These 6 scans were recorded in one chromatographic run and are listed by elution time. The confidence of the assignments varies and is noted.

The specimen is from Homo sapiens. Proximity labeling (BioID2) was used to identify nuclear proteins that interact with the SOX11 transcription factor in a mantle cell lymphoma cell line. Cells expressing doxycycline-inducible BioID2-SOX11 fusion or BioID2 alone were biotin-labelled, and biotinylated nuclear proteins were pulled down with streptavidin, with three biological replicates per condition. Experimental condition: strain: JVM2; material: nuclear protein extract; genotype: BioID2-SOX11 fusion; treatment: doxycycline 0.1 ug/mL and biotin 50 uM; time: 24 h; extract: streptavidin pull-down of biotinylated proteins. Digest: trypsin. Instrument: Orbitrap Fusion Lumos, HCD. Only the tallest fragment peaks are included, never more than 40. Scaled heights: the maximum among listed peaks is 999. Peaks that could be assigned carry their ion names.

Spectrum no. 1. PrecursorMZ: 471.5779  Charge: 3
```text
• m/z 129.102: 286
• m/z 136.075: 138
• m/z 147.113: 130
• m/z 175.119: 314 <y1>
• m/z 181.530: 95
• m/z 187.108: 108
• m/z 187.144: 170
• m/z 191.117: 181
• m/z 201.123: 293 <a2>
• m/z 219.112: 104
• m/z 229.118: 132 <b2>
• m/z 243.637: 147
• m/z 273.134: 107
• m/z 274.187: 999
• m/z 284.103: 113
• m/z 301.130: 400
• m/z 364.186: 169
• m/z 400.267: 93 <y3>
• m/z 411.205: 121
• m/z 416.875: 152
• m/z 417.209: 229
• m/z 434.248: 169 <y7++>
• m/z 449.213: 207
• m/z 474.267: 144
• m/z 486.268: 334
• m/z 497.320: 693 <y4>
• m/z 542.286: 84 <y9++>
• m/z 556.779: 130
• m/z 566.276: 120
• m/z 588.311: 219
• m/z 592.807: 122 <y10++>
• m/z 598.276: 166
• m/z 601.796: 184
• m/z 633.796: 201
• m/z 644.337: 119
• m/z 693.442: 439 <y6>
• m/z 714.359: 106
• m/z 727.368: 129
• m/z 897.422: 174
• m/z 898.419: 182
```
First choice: VETTDC[Propionamide]PVPPKR
Confidence: good, 90%
Runners-up: none

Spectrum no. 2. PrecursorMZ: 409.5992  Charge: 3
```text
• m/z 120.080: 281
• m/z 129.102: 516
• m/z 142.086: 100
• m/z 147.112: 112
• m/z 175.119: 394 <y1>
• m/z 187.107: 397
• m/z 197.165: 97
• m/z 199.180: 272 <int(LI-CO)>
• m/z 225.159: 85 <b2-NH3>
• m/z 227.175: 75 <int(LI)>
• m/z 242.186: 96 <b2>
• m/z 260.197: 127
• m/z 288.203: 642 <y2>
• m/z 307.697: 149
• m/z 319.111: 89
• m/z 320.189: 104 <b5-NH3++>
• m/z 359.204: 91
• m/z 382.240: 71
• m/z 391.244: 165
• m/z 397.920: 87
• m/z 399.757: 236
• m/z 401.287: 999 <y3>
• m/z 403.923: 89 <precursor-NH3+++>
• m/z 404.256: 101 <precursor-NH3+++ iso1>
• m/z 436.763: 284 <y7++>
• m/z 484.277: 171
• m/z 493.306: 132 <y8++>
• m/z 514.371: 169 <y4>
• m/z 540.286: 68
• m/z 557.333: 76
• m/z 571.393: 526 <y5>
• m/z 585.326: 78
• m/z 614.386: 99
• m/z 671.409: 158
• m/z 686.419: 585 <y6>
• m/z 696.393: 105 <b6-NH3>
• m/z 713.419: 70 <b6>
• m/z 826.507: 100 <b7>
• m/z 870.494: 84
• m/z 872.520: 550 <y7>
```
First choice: KLIK[Carboxymethyl]DGLIIR
Confidence: fair, 75%
Runners-up: none

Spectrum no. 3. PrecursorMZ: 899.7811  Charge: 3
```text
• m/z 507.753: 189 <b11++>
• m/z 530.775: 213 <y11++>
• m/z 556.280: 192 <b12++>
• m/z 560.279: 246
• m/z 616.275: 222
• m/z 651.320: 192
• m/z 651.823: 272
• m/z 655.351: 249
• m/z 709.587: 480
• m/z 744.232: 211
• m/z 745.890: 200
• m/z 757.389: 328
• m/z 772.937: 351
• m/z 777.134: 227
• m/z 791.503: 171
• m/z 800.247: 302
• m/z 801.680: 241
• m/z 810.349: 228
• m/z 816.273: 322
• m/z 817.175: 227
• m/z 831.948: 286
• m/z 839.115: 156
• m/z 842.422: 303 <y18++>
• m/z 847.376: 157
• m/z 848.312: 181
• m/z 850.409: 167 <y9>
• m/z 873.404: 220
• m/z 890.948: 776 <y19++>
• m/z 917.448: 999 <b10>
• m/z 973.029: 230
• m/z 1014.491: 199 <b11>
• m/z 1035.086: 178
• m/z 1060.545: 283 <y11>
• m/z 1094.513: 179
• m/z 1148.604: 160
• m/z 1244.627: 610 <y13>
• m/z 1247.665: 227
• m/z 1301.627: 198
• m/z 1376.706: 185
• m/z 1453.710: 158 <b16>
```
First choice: GGPTSHPSPVPPPASSPSPLSGSALC[Propionamide]GGK
Confidence: speculative, 35%
Runners-up: none

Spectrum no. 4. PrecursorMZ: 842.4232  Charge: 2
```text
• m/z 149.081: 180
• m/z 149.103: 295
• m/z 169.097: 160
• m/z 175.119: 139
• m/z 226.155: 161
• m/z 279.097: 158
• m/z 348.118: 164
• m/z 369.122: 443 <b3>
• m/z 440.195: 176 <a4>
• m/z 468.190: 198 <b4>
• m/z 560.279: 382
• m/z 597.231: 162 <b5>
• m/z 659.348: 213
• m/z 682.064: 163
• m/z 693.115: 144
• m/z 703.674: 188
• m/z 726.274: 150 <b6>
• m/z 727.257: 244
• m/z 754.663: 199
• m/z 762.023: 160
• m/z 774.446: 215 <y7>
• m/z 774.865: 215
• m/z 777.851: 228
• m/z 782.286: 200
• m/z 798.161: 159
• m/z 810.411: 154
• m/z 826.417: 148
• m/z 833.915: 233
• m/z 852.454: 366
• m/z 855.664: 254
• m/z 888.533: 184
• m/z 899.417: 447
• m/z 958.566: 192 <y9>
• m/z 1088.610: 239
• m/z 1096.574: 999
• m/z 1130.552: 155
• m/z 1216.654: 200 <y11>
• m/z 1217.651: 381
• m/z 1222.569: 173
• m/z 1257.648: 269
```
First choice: C[Carbamidomethyl]PQ[Ammonia-loss]VEEAIVQSGQKK
Confidence: tentative, 40%
Runners-up: none

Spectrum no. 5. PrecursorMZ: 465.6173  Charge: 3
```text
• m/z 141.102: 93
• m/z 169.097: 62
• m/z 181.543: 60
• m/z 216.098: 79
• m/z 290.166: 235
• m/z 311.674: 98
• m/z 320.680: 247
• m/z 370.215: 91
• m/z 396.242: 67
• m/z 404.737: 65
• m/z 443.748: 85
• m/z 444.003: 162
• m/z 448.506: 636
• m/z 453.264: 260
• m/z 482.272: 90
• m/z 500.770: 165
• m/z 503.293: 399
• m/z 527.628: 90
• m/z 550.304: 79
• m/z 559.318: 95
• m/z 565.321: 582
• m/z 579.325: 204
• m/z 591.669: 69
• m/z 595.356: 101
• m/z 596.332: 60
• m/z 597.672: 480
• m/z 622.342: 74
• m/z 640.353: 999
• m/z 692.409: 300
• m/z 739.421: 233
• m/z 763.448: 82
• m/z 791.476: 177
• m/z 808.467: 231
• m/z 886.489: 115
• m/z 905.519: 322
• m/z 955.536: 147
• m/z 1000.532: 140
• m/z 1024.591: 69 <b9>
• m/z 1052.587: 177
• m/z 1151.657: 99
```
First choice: VLK[Carbamidomethyl]VEVTPTVPR
Confidence: speculative, 20%
Runners-up: VLKVE[Carbamidomethyl]VTPTVPR (speculative, 10%); [Carbamidomethyl]-VLKVEVTPTVPR (speculative, 5%)
These differ only in where the modification sits.

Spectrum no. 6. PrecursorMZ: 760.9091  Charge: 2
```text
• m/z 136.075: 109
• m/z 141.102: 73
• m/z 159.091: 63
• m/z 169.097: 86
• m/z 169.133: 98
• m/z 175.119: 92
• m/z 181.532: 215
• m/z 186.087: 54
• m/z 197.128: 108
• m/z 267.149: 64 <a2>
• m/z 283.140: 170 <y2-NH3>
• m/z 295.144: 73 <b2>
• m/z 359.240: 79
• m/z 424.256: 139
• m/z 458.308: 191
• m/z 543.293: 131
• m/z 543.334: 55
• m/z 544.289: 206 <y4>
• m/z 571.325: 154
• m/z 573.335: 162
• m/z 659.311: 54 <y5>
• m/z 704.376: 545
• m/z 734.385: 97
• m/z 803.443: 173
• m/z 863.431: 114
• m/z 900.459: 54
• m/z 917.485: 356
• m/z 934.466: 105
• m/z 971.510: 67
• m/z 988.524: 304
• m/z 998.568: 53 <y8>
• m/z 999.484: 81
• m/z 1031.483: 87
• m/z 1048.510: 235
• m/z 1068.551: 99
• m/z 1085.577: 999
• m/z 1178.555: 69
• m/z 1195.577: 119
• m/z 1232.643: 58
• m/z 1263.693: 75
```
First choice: FFEVILIDPFH[Oxidation]K
Confidence: speculative, 30%
Runners-up: FFEVILIDP[Oxidation]FHK (speculative, 5%)
These differ only in where the modification sits.